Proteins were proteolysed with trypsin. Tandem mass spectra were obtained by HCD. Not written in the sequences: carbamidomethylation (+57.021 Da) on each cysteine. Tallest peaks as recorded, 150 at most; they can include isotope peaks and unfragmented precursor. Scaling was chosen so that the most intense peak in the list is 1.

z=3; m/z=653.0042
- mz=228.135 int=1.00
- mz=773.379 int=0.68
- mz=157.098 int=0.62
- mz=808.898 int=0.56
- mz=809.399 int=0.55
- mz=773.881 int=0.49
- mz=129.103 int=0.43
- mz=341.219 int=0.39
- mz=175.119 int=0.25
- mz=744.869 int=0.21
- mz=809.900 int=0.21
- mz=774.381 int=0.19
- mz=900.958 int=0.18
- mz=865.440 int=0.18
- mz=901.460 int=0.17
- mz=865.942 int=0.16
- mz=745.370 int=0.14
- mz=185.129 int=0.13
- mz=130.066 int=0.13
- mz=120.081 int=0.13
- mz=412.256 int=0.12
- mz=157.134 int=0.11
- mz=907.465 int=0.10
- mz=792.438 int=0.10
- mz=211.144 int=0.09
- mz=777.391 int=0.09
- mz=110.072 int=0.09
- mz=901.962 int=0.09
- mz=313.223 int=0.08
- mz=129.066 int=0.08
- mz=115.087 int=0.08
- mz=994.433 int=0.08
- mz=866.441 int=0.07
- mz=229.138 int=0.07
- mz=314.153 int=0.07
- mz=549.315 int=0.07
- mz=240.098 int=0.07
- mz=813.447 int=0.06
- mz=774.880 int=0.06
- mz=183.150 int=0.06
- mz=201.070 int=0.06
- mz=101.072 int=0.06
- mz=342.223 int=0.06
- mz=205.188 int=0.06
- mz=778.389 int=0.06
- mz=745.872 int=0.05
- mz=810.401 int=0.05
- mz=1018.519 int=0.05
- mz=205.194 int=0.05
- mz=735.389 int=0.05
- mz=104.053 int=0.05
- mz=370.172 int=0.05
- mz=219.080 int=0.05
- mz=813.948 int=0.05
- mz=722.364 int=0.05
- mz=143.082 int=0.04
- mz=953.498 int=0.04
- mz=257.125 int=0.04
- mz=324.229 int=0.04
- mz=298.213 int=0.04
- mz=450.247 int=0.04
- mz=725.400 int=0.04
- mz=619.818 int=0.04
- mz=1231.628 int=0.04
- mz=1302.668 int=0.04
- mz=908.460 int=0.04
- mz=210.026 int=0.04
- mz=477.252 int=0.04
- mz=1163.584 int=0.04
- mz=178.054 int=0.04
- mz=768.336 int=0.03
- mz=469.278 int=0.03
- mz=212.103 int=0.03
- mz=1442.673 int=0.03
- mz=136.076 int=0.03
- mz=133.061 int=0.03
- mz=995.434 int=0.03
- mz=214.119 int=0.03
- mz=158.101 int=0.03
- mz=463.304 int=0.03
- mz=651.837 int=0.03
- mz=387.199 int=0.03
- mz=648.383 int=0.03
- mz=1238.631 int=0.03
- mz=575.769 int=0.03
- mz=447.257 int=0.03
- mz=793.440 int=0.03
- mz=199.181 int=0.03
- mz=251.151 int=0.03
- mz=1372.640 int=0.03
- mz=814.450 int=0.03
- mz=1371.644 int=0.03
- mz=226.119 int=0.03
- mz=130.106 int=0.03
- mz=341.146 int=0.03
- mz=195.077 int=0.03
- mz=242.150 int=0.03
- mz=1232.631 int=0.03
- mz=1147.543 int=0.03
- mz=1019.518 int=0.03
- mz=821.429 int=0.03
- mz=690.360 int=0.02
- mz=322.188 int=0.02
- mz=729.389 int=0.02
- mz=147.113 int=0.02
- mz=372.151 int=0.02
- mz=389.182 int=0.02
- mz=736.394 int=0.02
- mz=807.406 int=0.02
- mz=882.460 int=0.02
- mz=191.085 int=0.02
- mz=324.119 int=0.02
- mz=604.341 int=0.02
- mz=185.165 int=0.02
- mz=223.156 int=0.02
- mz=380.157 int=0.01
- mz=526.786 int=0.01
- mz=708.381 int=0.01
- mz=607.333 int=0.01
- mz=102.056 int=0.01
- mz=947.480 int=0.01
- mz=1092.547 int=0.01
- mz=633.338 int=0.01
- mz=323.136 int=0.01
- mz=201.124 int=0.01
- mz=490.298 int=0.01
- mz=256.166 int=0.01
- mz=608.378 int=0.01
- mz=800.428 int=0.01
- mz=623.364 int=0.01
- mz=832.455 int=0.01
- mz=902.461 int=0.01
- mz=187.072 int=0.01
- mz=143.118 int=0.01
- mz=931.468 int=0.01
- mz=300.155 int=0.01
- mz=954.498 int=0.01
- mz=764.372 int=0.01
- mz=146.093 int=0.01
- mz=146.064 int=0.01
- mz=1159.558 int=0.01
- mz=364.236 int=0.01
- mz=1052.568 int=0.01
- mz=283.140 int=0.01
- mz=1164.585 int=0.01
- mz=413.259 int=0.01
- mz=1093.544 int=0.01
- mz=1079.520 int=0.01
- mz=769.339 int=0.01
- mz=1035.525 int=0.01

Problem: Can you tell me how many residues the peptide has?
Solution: It has 17 residues.

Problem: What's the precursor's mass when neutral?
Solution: It comes to 1955.991 Da, via (m/z − 1.00728) × 3.

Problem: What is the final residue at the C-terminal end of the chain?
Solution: Arginine, i.e. R.

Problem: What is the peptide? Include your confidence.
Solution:
1) [+43.0058]-LALAGPQLRPEMSYPDR (99%)

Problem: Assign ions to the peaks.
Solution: y(1) (175.119); y(3) (387.199); y(6) (768.336); y(8) (994.433); y(9)(2+) (575.769); y(12)(2+) (744.869); y(13)(2+) (773.379); y(14)(2+) (808.898); y(15)(2+) (865.440); y(16)(2+) (900.958); b(1) (157.098); b(2) (228.135); b(3) (341.219); b(4) (412.256); b(5) (469.278); y(3)-NH3 (370.172); y(13)-H2O(2+) (764.372); b(14)-NH3(2+) (777.391); a(1) (129.103); a(3) (313.223); internal AG (129.066); internal AL-CO (157.134); internal AL (185.129); internal MS-CO (191.085); internal MS-H2O (201.070); internal MS (219.080); internal PQ (226.119); internal QL (242.150); internal ALA (256.166); internal GPQ (283.140); imm(Q) (101.072); imm(E) (102.056); imm(M) (104.053); imm(Y) (136.076); a(1) M+1 (130.106); b(1) M+1 (158.101); b(2) M+1 (229.138); b(3) M+1 (342.223); b(4) M+1 (413.259); y(12)(2+) M+1 (745.370); y(12)(2+) M+2 (745.872); y(6) M+1 (769.339); y(13)(2+) M+1 (773.881); y(13)(2+) M+2 (774.381); y(13)(2+) M+3 (774.880); y(14)(2+) M+1 (809.399); y(14)(2+) M+2 (809.900); y(14)(2+) M+3 (810.401); y(15)(2+) M+1 (865.942); y(15)(2+) M+2 (866.441); y(16)(2+) M+1 (901.460); y(16)(2+) M+2 (901.962); y(16)(2+) M+3 (902.461); y(8) M+1 (995.434)

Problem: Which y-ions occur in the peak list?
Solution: y1, y3, y6, y8, y9, y12, y13, y14, y15 and y16.

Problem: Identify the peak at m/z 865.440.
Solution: m/z: 865.440 | Ion: y(15)(2+) | Description: the last 15 residues (LAGPQLRPEMSYPDR), charge 2+

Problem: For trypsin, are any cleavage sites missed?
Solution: No, none.

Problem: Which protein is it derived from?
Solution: Arginine-glutamic acid dipeptide repeats protein (RERE, Q9P2R6), residues 1379 to 1395.